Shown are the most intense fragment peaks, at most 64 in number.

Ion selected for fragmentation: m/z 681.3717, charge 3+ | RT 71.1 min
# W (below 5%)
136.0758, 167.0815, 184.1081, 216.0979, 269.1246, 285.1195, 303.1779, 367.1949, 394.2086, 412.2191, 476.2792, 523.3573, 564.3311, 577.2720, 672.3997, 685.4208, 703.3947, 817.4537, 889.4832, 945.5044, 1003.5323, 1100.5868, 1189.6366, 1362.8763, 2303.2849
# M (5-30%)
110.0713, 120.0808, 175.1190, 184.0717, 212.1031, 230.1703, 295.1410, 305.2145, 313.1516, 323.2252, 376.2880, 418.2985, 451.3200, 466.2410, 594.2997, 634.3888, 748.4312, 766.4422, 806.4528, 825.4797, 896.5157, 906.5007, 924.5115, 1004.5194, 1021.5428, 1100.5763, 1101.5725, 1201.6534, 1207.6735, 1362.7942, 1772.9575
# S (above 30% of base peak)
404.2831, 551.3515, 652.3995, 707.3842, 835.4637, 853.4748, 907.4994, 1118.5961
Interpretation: [TMTpro]-VFTNSAPNTVLQYQR (0.99)
Precursor mass error: +0.8 ppm
Explained intensity: 79%
Source protein: Myocardin related transcription factor B (Mrtfb, A0A8I6GJE3)
Protein positions: 828-842
Species: Rattus norvegicus
Precursor neutral mass: 2041.093 Da
Order not shown by the fragments: none
Ions assigned: immonium F at 120.08 | immonium Y at 136.08 | y(1) at 175.12 | internal-PN-CO at 184.11 | internal-PN at 212.10 | internal-TN at 216.10 | internal-PNT-H2O at 295.14 | y(2) at 303.18 | intact tag at 305.21 | internal-PNT at 313.15 | a(1) at 376.29 | b(1) at 404.28 | internal-PNTV at 412.22 | y(3) at 466.24 | a(2) at 523.36 | b(2) at 551.35 | y(4)-NH3 at 577.27 | y(4) at 594.30 | b(3)-H2O at 634.39 | b(3) at 652.40 | y(5) at 707.38 | b(4)-H2O at 748.43 | b(4) at 766.44 | y(6) at 806.45 | a(5) at 825.48 | b(5)-H2O at 835.46 | b(5) at 853.47 | y(7)-H2O at 889.48 | a(6) at 896.52 | b(6)-H2O at 906.50 | y(7) at 907.50 | b(6) at 924.51 | y(8)-H2O at 1003.53 | y(8) at 1021.54 | y(9)-H2O at 1100.59 | y(9)-NH3 at 1101.57 | y(9) at 1118.60 | y(10) at 1189.64

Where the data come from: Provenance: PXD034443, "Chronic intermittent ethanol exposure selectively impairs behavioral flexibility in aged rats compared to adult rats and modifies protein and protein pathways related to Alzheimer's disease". Taxonomy: Rattus norvegicus. For digestion, trypsin was used. Measured on Q Exactive HF.